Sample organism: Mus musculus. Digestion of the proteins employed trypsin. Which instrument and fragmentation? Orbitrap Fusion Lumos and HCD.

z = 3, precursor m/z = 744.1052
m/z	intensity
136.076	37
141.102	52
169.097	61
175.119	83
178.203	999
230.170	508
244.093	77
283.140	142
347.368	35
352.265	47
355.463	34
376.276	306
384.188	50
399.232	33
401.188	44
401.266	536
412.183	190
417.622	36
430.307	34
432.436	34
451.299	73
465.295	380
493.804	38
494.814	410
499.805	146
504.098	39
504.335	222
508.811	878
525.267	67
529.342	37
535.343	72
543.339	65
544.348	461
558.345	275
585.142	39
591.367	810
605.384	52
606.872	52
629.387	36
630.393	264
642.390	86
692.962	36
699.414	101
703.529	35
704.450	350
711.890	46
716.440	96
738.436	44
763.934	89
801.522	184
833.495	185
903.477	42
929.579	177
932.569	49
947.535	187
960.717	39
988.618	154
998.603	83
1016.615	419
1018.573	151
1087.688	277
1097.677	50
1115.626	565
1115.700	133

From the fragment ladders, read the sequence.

Precursor record: m/z 744.1052 | charge 3+ | neutral mass 2229.294 Da.

y ladder (C-terminus first), start = water + proton (19.018):
y1 376.276: +357.258 = K(+229.16)
y2 504.335: +128.059 = Q
y3 591.367: +87.032 = S
y4 704.450: +113.083 = L/I
y5 833.495: +129.045 = E
y6 947.535: +114.040 = N
y7 1018.573: +71.038 = A
y8 1115.626: +97.053 = P
Interval from the last y ion to the full peptide (MH+): 1114.68 = a stretch that the mass alone does not identify

b series from the N-terminal end, starting value H+ (1.007):
b 801.522: +800.515 = a stretch that the mass alone does not identify
b 929.579: +128.057 = Q
b 1016.615: +87.036 = S

Across the two ladders, b 1016.615 to the complement of y 1115.626: 99.07 = V

Putting the steps together: [gap 800.515]QSVPANELSQK(tmt). This is not a full sequence. Read L as L or I.

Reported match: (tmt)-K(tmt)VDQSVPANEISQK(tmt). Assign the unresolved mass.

800.515: (tmt)-K(tmt)VD, 800.516 by calculation
Its calculated mass is 2229.294 Da, and the precursor gives 2229.294.

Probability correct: 99%
What each peak is:
mz,ion
141.102,internal-PA-CO
169.097,internal-PA
230.170,whole tag
244.093,internal-DQ
283.140,internal-PAN
376.276,y1
401.266,b3++
412.183,internal-PANE
465.295,b4++
499.805,b5-H2O++
504.335,y2
508.811,b5++
525.267,internal-PANEI
558.345,b6++
591.367,y3
606.872,b7++
642.390,b8++
699.414,b9++
704.450,y4
738.436,precursor-NH3+++
763.934,b10++
801.522,b3
833.495,y5
929.579,b4
947.535,y6
988.618,a5
998.603,b5-H2O
1016.615,b5
1018.573,y7
1097.677,b6-H2O
1115.626,y8